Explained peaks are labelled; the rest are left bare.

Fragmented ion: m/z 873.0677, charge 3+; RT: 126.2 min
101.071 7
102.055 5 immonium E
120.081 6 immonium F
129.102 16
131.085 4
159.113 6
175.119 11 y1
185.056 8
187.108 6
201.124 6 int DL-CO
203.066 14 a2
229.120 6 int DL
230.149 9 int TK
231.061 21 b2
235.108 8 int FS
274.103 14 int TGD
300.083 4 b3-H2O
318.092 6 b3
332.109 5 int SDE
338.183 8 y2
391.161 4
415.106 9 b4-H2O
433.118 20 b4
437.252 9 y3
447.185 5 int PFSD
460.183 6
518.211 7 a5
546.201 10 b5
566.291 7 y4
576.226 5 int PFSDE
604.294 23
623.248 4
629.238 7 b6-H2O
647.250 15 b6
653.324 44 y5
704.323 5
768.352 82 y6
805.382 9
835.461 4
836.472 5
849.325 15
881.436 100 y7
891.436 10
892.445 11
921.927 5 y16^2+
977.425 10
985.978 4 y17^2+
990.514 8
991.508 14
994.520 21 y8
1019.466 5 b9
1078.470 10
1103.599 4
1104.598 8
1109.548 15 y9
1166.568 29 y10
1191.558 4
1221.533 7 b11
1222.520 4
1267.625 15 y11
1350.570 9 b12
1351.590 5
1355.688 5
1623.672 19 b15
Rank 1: DDSDLTKPFSDETGDIIDSEVYR
Certainty: 99%
Not ruled out: none close
Formula: C111H169N27O46 | Theoretical neutral mass: 2616.1715 Da | Precursor mass error: +3.7 ppm | Explained intensity: 73% | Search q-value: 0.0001 | Protein: Mitochondrial inner membrane m-AAA protease component YTA12 (YTA12, P40341) | Location: 719-741 | Species: Saccharomyces cerevisiae | Observed mass: 2616.181 Da | Order taken from the database: P8-F9, S10-D11
Likely also present: DFQSYIVSSLPGSTDK, charge 2, m/z 872.42; its peaks: b3 391.161, y6 604.294, y9 891.436, y10 990.514, y11 1103.599

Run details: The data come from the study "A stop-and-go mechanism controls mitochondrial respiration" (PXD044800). Organism: Saccharomyces cerevisiae. Sample conditions: material: mitochondria. Digest: trypsin. The spectra were recorded on Orbitrap Exploris 480.